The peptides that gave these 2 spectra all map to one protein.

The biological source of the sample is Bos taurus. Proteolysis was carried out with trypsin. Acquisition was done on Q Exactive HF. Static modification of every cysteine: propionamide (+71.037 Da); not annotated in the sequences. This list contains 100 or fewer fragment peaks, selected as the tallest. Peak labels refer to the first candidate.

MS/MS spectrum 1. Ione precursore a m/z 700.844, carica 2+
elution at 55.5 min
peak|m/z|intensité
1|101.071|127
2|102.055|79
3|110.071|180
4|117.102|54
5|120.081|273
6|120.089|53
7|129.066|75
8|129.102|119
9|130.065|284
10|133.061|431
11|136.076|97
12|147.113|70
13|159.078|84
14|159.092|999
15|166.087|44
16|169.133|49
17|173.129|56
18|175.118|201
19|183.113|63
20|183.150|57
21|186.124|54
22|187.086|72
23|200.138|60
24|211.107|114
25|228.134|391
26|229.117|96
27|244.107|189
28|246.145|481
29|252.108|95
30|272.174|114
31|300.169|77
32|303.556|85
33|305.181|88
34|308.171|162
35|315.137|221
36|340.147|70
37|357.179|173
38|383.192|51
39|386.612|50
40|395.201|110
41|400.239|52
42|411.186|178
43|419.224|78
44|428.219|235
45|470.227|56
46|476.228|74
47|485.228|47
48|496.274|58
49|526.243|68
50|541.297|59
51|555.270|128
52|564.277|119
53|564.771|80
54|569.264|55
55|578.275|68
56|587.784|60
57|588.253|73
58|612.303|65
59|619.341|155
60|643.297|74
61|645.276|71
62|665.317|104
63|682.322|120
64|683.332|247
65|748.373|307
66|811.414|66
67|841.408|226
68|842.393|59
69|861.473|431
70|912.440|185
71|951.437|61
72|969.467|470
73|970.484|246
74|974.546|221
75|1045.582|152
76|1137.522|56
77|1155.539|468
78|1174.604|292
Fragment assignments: 133.061 y1+ | 246.145 y2+ | 129.066 b2+ | 588.253 b6+ | 645.276 b7+ | 841.408 b9+ | 912.440 b10+ | 969.467 b11+ | 485.228 b11++ | 1155.539 b12+ | 578.275 b12++ | 228.134 y2-H2O+ | 229.117 y2-NH3+ | 951.437 b11-H2O+ | 476.228 b11-H2O++ | 1137.522 b12-H2O+ | 569.264 b12-H2O++ | 101.071 a2+ | 159.092 W immonium
Matches: {"GATDDKGPVAGWIN": "near certain, 99%"}

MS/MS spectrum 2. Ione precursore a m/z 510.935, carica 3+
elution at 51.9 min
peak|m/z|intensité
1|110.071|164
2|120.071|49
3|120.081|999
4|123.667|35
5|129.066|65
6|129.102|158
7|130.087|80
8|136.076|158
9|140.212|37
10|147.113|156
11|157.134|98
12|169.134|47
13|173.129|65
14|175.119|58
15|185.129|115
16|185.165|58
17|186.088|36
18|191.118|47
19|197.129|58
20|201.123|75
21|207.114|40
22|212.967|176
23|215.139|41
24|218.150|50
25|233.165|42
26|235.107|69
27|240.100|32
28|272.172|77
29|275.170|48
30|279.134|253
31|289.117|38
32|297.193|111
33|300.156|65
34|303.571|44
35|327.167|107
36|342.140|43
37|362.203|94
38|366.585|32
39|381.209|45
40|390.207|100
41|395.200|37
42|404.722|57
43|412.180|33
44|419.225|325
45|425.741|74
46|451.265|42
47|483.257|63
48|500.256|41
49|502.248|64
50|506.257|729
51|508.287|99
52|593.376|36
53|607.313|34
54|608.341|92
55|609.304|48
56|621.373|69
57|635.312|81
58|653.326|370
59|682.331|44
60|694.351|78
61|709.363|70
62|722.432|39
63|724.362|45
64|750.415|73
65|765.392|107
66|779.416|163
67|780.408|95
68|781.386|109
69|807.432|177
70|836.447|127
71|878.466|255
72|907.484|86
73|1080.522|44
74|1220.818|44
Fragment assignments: 147.113 y1+ | 218.150 y2+ | 275.170 y3+ | 362.203 y4+ | 419.225 y5+ | 506.257 y6+ | 653.326 y7+ | 327.167 y7++ | 724.362 y8+ | 781.386 y9+ | 609.304 y13++ | 709.363 y15++ | 201.123 b2+ | 451.265 b4+ | 508.287 b5+ | 621.373 b6+ | 750.415 b7+ | 807.432 b8+ | 878.466 b9+ | 129.102 y1-H2O+ | 130.087 y1-NH3+ | 635.312 y7-H2O+ | 173.129 a2+ | 593.376 a6+ | 129.066 internal GA | 207.114 internal FS-CO | 235.107 internal FS | 289.117 internal SGSG | 300.156 internal GIE | 110.071 H immonium | 120.081 F immonium
Matches: {"LSLHGIEGAFSGSGAK": "near certain, 99%"}

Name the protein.
Cytosolic non-specific dipeptidase (CNDP2, Q3ZC84).

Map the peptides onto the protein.
GATDDKGPVAGWIN (129-142), LSLHGIEGAFSGSGAK (314-329).

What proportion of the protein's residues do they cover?
30 of 475 residues; coverage 6%.